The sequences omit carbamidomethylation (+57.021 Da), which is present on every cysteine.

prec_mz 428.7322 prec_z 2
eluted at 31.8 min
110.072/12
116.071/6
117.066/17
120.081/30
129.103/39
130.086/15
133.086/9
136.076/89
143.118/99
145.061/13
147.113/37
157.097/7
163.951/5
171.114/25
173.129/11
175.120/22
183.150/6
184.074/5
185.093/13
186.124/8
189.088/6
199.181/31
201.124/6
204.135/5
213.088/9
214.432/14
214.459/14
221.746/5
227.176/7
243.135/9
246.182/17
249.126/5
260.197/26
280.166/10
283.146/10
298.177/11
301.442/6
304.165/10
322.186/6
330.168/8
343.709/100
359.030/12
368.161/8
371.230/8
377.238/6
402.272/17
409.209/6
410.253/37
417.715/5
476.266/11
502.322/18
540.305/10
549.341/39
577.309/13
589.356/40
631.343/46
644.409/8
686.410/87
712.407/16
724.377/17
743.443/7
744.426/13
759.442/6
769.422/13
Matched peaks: 136.076 Imm-Y | 549.341 y5 | 129.103 y1-H2O | 147.113 y1 | 120.081 Imm-F | 246.182 y2 | 117.066 a2 | 402.272 y4 | 712.407 y6 | 130.086 y1-NH3 | 145.061 b2 | 769.422 y7 | 304.165 int FGV | 368.161 int GYF
Best candidate: SGYFGVVK
Match confidence: 99%
Molecular formula: C41H61N9O11
Explained intensity: 30%
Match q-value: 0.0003
Order not shown by the fragments: G5-V6

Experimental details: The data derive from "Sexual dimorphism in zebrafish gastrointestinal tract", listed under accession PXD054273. Origin (species): Danio rerio. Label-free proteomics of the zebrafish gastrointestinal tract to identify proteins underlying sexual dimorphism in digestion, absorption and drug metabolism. Sample conditions: material: gastrointestinal tract. The enzyme used for digestion was trypsin. Tandem mass spectra were obtained on Q Exactive HF by means of HCD fragmentation.